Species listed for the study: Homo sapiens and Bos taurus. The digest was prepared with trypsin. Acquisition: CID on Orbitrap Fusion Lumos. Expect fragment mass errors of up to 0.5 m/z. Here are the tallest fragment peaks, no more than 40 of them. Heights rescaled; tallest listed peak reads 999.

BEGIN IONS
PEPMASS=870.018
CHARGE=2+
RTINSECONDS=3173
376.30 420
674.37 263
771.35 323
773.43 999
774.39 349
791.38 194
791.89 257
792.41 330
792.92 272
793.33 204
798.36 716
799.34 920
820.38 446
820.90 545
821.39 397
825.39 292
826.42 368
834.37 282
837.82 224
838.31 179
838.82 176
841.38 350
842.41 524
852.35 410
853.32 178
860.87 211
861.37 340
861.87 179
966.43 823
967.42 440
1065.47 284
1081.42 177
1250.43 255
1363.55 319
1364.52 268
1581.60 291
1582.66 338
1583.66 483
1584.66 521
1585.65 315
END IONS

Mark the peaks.
| m/z | ion |
|---|---|
| 376.30 | y1 |
| 674.37 | y4 |
| 773.43 | b3 |
| 774.39 | b3 isotope |
| 861.37 | p-H2O 2+ |
| 966.43 | y6 |
| 967.42 | y6 isotope |
| 1065.47 | b5 |
| 1081.42 | y7 |
| 1363.55 | b8 |
| 1364.52 | b8 isotope |

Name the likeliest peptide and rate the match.
(+229.16)-AK(+229.16)DYENAIK(+229.16) - 99%

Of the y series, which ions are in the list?
y1, y4, y6 and y7.